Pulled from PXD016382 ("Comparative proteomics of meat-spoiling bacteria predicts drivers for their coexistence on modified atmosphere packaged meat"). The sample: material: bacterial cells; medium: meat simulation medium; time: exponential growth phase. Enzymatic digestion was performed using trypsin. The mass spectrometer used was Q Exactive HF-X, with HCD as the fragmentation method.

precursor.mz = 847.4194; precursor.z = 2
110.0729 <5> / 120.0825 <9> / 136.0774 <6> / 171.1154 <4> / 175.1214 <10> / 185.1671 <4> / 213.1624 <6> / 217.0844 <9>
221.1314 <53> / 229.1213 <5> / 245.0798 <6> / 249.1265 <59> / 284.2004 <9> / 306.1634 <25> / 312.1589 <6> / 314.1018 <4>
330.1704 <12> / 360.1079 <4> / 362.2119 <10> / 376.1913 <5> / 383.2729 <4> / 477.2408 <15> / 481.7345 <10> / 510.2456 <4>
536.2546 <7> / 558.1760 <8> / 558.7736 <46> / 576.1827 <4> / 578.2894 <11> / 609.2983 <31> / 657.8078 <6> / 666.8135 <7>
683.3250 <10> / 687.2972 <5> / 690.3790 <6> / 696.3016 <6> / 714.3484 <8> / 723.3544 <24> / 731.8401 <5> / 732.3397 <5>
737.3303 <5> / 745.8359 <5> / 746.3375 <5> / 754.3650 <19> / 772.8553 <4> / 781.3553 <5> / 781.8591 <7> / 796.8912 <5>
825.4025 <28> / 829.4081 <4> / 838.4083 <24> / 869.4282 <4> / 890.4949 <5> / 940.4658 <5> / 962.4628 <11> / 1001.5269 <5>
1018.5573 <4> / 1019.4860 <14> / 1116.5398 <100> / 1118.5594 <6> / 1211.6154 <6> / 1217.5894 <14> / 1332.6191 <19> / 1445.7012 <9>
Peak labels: 175.1214: y1, 306.1634: y2, 536.2546: y4, 683.3250: y5, 754.3650: y6, 825.4025: y7, 962.4628: y8, 481.7345: y8++, 1019.4860: y9, 510.2456: y9++, 1116.5398: y10, 558.7736: y10++, 1217.5894: y11, 609.2983: y11++, 1332.6191: y12, 666.8135: y12++, 1445.7012: y13, 723.3544: y13++, 796.8912: y14++, 249.1265: b2, 362.2119: b3, 477.2408: b4, 578.2894: b5, 869.4282: b8, 940.4658: b9, 657.8078: y12-H2O++, 714.3484: b7-H2O, 221.1314: a2, 838.4083: parent-H2O++, 217.0844: int. DT, 229.1213: int. LD, 312.1589: int. LDT-H2O, 330.1704: int. LDT, 376.1913: int. FLD, 110.0729: immonium H, 120.0825: immonium F
What it could be:
- TFLDTPGHAAFTEMR, probability 0.99
Mods: none
Elemental formula: C75H112N20O23S
Explained intensity: 81%
Bonds covered: 13 of 14
Precursor neutral mass: 1692.824 Da
Specificity: one end was not made by the enzyme
Order not shown by the fragments: T12-E13